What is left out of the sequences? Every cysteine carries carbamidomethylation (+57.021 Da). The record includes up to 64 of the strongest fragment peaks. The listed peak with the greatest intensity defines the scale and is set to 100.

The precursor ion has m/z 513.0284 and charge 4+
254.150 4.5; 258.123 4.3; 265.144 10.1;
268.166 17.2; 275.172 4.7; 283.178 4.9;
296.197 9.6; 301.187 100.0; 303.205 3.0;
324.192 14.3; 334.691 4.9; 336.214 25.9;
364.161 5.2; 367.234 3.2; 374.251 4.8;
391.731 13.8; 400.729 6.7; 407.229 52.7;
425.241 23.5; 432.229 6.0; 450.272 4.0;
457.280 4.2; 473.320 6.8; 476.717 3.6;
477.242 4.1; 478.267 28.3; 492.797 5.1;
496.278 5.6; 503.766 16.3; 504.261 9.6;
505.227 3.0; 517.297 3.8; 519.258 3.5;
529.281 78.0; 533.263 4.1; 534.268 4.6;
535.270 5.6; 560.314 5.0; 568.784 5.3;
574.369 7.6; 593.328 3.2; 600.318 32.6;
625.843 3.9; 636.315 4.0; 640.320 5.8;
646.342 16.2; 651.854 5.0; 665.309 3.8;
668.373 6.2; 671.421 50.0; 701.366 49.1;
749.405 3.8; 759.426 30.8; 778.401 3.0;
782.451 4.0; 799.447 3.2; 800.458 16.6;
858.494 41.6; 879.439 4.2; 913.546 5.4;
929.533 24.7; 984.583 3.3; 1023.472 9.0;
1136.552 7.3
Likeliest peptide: LPEHPGFTWAIEPTVAKR
How sure: very high
Mods: none
Formula: C96H145N25O25
Calculated monoisotopic mass: 2048.0843 Da
Cleavages seen: 9 of 17
Protein's organism: Myxococcus xanthus
Neutral mass: 2048.084 Da
Residues whose order the peaks leave open: L1-H4, P5-T8, A16-R18
What each peak is: 336.21 is y6++, 364.16 is internal-PEH, 374.25 is y3, 391.73 is y7-H2O++, 400.73 is y7++, 457.28 is y8++, 473.32 is y4, 477.24 is b4, 492.80 is y9++, 533.26 is b9++, 568.78 is b10++, 574.37 is y5, 665.31 is internal-PEHPGF, 671.42 is y6, 782.45 is y7-H2O, 800.46 is y7, 879.44 is b8, 913.55 is y8, 984.58 is y9, 1136.55 is b10

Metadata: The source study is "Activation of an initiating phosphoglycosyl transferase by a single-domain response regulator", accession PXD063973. Species of origin: Myxococcus xanthus DK 1622. The digesting enzyme was trypsin. Fragmentation: HCD; instrument: Orbitrap Exploris 480.